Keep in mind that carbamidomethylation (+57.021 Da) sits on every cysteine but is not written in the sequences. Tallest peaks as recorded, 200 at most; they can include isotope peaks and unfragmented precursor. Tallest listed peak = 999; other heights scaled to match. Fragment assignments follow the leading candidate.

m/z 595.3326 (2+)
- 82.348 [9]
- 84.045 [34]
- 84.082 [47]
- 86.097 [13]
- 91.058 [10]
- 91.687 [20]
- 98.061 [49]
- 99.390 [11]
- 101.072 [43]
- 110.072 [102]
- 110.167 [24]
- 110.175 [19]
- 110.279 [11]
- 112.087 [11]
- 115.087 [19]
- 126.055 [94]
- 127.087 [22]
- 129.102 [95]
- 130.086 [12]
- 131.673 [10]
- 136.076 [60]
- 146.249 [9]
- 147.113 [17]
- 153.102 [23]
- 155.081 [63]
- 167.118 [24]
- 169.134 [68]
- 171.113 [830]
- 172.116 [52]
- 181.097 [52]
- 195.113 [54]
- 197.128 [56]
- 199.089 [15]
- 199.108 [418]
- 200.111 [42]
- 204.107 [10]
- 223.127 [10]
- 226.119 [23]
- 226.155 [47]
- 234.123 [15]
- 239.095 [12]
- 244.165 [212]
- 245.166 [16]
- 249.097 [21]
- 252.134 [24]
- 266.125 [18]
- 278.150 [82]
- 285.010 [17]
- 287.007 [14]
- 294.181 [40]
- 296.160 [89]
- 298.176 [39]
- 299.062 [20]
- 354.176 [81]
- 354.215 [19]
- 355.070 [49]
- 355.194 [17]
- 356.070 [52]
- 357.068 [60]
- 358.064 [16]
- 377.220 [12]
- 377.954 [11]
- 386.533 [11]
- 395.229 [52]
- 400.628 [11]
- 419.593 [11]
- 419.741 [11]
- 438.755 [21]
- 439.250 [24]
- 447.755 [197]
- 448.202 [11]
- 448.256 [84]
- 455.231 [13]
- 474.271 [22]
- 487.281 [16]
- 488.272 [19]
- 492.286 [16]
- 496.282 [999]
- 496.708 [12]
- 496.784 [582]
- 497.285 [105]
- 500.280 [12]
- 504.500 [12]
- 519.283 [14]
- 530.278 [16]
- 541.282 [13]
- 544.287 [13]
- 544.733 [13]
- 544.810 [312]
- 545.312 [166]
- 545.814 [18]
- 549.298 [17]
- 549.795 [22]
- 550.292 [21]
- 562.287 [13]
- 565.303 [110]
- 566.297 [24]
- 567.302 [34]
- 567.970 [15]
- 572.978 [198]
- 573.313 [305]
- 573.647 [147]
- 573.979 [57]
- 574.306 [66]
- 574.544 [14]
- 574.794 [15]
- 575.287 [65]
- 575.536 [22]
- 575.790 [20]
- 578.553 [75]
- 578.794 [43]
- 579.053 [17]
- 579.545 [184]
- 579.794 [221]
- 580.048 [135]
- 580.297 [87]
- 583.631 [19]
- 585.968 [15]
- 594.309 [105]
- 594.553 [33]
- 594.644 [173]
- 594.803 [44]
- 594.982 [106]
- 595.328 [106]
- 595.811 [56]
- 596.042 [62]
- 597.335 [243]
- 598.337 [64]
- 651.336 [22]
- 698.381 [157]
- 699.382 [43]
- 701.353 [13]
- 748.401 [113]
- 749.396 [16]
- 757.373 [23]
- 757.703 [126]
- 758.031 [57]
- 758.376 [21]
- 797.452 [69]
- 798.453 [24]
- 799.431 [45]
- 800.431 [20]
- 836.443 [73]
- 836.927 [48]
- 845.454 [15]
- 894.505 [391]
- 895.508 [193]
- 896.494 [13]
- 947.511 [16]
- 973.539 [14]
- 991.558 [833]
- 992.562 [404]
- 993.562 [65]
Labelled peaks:
m/z 147.113: y(1)
m/z 244.165: y(2)
m/z 500.280: y(4)
m/z 597.335: y(5)
m/z 698.381: y(6)
m/z 797.452: y(7)
m/z 894.505: y(8)
m/z 447.755: y(8)^2
m/z 991.558: y(9)
m/z 496.282: y(9)^2
m/z 544.810: y(10)^2
m/z 199.108: b(2)
m/z 296.160: b(3)
m/z 492.286: b(5)
m/z 129.102: y(1)-H2O
m/z 130.086: y(1)-NH3
m/z 226.155: y(2)-H2O
m/z 354.215: y(3)-H2O
m/z 355.194: y(3)-NH3
m/z 438.755: y(8)-H2O^2
m/z 973.539: y(9)-H2O
m/z 487.281: y(9)-H2O^2
m/z 181.097: b(2)-H2O
m/z 278.150: b(3)-H2O
m/z 474.271: b(5)-H2O
m/z 171.113: a(2)
m/z 595.328: precursor^2
m/z 167.118: internal PP-CO
m/z 169.134: internal PV-CO
m/z 195.113: internal PP
m/z 197.128: internal PV
m/z 226.119: internal PQ
m/z 294.181: internal PPV
m/z 298.176: internal PVT
m/z 354.176: internal PQQ
m/z 395.229: internal PPVT
m/z 84.045: immonium Q-NH3
m/z 84.082: immonium K-NH3
m/z 101.072: immonium Q
m/z 172.116: a(2) iso1
m/z 200.111: b(2) iso1
m/z 245.166: y(2) iso1
m/z 448.256: y(8)^2 iso1
m/z 496.784: y(9)^2 iso1
m/z 497.285: y(9)^2 iso2
m/z 545.312: y(10)^2 iso1
m/z 545.814: y(10)^2 iso2
m/z 598.337: y(5) iso1
m/z 699.382: y(6) iso1
m/z 798.453: y(7) iso1
m/z 895.508: y(8) iso1
m/z 992.562: y(9) iso1
m/z 993.562: y(9) iso2
Proposed peptides:
* TPPPVTPQQPK (confidence 99%)
Backbone bonds with an ion: 9 of 10
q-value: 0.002
Source protein: RNA-binding protein 33 (RBM33, Q96EV2)
Position in protein: 373-383
Neutral mass: 1188.651 Da
Cleavage: one end was not made by the enzyme

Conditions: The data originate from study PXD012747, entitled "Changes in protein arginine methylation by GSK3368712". Biological source: Homo sapiens. Proteins were cut into peptides with trypsin. Ion dissociation was performed by HCD.